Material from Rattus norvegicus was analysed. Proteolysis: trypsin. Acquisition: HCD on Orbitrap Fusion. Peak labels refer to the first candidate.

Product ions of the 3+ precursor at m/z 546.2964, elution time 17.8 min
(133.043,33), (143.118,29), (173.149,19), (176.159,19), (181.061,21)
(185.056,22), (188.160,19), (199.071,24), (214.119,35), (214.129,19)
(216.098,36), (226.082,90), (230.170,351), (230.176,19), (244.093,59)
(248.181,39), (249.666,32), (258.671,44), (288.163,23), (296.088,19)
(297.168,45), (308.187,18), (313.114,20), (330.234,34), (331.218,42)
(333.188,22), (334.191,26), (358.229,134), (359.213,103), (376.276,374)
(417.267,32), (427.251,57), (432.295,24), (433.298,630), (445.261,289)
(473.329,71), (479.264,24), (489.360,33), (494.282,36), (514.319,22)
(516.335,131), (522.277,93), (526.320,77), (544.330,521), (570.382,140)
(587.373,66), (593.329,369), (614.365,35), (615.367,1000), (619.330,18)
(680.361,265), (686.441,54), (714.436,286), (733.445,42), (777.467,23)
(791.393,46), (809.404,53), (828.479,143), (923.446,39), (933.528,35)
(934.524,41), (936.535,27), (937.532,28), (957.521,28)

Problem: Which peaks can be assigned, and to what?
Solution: 615.367 is b4; 433.298 is y2; 544.330 is b3; 376.276 is y1; 593.329 is y3; 230.170 is cleaved tag; 445.261 is b2; 714.436 is b5; 680.361 is y4; 828.479 is b6; 358.229 is b1; 516.335 is a3; 226.082 is int(NE-H2O); 526.320 is b3-H2O; 587.373 is a4; 244.093 is int(NE); 427.251 is b2-H2O; 686.441 is a5; 809.404 is y5; 791.393 is y5-H2O; 297.168 is y3++; 923.446 is y6; 216.098 is int(NE-CO); 214.119 is int(VN); 330.234 is a1; 133.043 is imm C(cam); 417.267 is a2; 957.521 is b7

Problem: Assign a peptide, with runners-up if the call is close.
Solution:
  [TMT6plex]-QSVAVNESC[Carbamidomethyl]GK[TMT6plex]: almost certain

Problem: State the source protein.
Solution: Zyxin (Zyx, D4A7U1), residues 471 to 481.

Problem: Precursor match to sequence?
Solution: Theory gives m/z 546.2958; the error is then +1.1 ppm.

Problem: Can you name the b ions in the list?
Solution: b1, b2, b3, b4, b5, b6 and b7.